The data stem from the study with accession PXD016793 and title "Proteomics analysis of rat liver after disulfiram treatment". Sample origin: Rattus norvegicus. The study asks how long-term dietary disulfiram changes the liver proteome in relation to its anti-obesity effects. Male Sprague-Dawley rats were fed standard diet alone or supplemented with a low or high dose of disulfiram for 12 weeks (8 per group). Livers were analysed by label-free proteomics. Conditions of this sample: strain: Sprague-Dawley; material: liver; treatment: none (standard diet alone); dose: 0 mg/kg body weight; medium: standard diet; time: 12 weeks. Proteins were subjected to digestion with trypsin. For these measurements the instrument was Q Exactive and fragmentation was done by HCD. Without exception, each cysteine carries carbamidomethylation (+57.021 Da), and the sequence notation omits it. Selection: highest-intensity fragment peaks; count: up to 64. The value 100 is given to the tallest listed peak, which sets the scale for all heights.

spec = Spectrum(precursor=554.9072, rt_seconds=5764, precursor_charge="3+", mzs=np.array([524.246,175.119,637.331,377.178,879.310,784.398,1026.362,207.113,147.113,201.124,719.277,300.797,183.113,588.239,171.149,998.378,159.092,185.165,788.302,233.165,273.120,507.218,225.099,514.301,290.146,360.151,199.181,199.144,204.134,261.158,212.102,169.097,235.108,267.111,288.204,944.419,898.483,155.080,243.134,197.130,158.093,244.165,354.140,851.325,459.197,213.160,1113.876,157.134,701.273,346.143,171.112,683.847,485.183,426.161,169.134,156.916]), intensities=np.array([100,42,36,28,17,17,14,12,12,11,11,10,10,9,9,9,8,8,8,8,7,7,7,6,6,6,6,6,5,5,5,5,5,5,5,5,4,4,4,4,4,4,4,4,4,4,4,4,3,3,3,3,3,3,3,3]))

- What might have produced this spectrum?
  YASHEMCFLFSDR [99%]

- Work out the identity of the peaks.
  {"y1-NH3": 158.093, "y1": 175.119, "a2": 207.113, "SH internal": 225.099, "FL-CO internal": 233.165, "b2": 235.108, "FL internal": 261.158, "y2-NH3": 273.120, "y2": 290.146, "SHE internal": 354.140, "b6 2+": 360.151, "y3": 377.178, "b4": 459.197, "SHEM internal": 485.183, "y4-NH3": 507.218, "y4": 524.246, "b5": 588.239, "y5": 637.331, "b6-H2O": 701.273, "b6": 719.277, "y6": 784.398, "b7": 879.310, "y7": 944.419, "a8": 998.378, "b8": 1026.362}

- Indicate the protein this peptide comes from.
  Adenylosuccinate lyase (Adsl, A6HSY1), residues 21 to 33.

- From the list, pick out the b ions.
  b2, b4, b5, b6, b7 and b8.

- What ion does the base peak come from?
  m/z 524.246 is identified as y4, representing the last 4 residues (FSDR), charge 1+.

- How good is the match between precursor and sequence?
  The mass error is +1.9 ppm, as the calculated m/z is 554.9062.